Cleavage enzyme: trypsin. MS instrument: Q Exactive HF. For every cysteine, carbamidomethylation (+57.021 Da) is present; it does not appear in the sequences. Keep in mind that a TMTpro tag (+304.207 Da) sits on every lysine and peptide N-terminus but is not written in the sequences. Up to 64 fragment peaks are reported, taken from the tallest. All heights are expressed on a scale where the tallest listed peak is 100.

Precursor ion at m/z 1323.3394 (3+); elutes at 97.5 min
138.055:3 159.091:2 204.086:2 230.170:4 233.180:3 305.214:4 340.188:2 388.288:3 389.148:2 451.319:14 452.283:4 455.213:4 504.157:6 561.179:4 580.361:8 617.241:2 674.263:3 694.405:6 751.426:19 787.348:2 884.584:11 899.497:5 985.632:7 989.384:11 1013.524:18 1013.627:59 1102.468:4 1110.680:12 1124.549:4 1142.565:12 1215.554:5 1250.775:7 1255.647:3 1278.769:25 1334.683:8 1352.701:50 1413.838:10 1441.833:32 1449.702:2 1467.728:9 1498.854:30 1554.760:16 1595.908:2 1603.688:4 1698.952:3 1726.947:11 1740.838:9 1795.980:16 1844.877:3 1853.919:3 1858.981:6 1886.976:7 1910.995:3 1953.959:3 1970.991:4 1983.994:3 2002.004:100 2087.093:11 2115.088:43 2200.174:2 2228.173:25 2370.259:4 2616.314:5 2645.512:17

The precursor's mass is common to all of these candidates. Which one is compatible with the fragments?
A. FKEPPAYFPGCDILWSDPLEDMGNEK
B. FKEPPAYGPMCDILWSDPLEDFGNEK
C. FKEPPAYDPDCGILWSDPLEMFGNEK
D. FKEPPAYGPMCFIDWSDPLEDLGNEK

B
Count the b and y ions that match: 10 for A, 26 for B, 10 for C and 14 for D.

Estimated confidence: high
Peak annotations: 451.319 y1+, 580.361 y2+, 694.405 y3+, 751.426 y4+, 1013.524 y6+, 1142.565 y7+, 1255.647 y8+, 1352.701 y9+, 1467.728 y10+, 1554.760 y11+, 1740.838 y12+, 1853.919 y13+, 452.283 b1+, 884.584 b2+, 1013.627 b3+, 1110.680 b4+, 1278.769 b6+, 1441.833 b7+, 1498.854 b8+, 1595.908 b9+, 1726.947 b10+, 1886.976 b11+, 2002.004 b12+, 2115.088 b13+, 2228.173 b14+, 2616.314 b17+, 1124.549 y7-H2O+, 1334.683 y9-H2O+, 1983.994 b12-H2O+, 985.632 a3+, 1250.775 a6+, 1413.838 a7+, 1698.952 a10+, 1858.981 a11+, 2087.093 a13+, 2200.174 a14+, 340.188 internal PLE, 389.148 internal CDI, 455.213 internal DPLE, 504.157 internal PMCD, 617.241 internal PMCDI, 159.091 imm W, 305.214 tag ion